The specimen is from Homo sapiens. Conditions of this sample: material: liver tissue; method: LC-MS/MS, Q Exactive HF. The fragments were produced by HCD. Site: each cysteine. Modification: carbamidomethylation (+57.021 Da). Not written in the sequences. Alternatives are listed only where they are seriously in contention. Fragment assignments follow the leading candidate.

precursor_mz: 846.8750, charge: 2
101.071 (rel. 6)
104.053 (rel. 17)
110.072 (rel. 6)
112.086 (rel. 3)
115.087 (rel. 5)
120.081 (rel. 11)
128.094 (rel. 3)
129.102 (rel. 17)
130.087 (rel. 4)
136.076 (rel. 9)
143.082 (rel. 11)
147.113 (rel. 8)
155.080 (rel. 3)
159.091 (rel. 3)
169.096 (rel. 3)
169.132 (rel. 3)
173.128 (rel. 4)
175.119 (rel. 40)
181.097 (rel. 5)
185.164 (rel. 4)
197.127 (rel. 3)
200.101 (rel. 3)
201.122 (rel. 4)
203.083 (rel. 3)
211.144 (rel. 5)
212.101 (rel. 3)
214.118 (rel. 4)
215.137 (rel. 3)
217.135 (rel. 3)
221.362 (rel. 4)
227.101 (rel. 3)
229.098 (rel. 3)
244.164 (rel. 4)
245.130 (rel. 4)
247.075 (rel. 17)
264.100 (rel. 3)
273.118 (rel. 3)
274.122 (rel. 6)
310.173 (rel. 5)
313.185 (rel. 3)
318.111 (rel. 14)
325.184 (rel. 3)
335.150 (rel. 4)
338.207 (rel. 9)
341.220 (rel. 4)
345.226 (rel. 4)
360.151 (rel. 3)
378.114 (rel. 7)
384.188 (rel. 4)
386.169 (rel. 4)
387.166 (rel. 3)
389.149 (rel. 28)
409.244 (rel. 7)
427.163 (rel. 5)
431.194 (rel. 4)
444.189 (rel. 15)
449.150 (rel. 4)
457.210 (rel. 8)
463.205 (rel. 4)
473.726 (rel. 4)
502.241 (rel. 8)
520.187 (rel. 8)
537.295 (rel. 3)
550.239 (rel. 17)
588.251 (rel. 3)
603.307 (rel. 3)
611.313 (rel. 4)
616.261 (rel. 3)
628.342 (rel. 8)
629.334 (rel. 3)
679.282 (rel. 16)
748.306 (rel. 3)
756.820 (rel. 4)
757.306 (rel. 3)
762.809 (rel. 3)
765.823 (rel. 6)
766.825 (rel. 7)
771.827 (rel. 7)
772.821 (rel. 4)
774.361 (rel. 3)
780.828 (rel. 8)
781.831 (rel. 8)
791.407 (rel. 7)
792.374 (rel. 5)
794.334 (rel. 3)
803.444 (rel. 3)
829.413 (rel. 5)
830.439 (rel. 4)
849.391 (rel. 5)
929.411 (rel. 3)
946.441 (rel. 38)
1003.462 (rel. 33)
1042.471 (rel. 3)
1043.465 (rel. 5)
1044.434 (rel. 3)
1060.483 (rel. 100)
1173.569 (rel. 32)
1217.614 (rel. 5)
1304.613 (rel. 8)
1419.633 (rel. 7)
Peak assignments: {"175.12": "y1 +R", "335.15": "y2 +C", "463.21": "y3 +Q", "550.24": "y4 +S", "679.28": "y5 +E", "792.37": "y6 +I", "849.39": "y7 +G", "946.44": "y8 +P", "473.73": "y8 2+", "1003.46": "y9 +G", "1060.48": "y10 +G", "1173.57": "y11 +L", "1304.61": "y12 +M", "1419.63": "y13 +D", "143.08": "b2 +AA", "274.12": "b3 +M", "389.15": "b4 +D", "520.19": "b5 +M", "774.36": "y6-H2O", "929.41": "y8-NH3", "1042.47": "y10-H2O", "1043.47": "y10-NH3", "115.09": "a2", "155.08": "internal GP", "203.08": "internal AM", "212.10": "internal GGP", "217.14": "internal ML-CO", "245.13": "internal ML", "247.08": "internal MD", "318.11": "internal AMD", "378.11": "internal MDM", "449.15": "internal AMDM", "101.07": "Q immonium", "104.05": "M immonium", "112.09": "R-NH3 immonium"}
Suggested sequence: AAMDMLGGPGIESQCR (confident)
Monoisotopic mass: 1691.7429 Da; Precursor mass error: -4.4 ppm; Share of listed intensity explained: 59%; Protein: Hydroxysteroid dehydrogenase-like protein 2 (HSDL2, Q6YN16); Location: 204-219; Neutral mass: 1691.735 Da